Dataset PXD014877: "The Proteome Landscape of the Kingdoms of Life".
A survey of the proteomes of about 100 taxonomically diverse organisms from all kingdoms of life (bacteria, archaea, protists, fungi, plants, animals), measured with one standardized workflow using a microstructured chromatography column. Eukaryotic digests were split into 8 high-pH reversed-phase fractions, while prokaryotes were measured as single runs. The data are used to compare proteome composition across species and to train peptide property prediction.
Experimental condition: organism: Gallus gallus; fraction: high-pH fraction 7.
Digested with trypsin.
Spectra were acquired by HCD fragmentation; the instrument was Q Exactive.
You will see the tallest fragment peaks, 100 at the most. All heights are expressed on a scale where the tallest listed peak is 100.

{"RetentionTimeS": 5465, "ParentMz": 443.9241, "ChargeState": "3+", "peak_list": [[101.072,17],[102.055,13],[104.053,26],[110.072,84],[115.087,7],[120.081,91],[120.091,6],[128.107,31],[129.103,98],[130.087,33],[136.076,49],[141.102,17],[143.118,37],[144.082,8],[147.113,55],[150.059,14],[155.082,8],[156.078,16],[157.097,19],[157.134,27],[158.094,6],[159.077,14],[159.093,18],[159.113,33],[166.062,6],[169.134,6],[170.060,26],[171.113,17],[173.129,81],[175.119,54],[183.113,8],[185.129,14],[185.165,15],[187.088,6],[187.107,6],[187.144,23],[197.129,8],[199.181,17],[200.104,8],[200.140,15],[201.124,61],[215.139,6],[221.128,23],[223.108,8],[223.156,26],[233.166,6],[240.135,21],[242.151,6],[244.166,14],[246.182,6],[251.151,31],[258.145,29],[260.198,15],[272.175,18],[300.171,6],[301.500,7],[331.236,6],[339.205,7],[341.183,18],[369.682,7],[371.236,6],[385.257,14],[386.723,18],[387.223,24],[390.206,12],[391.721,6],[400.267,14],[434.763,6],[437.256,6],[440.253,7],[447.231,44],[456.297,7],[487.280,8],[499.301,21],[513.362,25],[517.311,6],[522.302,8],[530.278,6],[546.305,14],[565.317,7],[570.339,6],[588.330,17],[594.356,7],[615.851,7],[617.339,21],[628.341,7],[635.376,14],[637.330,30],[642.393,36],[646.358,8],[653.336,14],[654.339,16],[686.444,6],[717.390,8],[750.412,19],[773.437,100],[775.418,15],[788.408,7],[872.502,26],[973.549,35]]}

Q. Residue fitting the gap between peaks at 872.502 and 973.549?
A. The match is threonine (T): gap 101.047, residue mass 101.048.

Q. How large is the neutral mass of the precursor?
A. 1328.750 Da, the result of (m/z minus 1.00728) times 3.

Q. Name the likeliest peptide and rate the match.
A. VTGVTVMEIRPK (0.99)

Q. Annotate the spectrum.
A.
y6+ 773.437
y1-H2O+ 129.103
a2+ 173.129
b2+ 201.124
y1+ 147.113
y5+ 642.393
y8+ 973.549
y1-NH3+ 130.087
b3+ 258.145
y7+ 872.502
imm M 104.053
y6++ 387.223
b3-H2O+ 240.135
y2+ 244.166
y3+ 400.267
imm E 102.055
y8++ 487.280
b2-H2O+ 183.113
b5-H2O+ 440.253
y11++ 615.851
b4-H2O+ 339.205
y10++ 565.317
int(MEIR) 530.278

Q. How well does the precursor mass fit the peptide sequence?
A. The theoretical m/z is 443.9235, which gives an error of +1.4 ppm.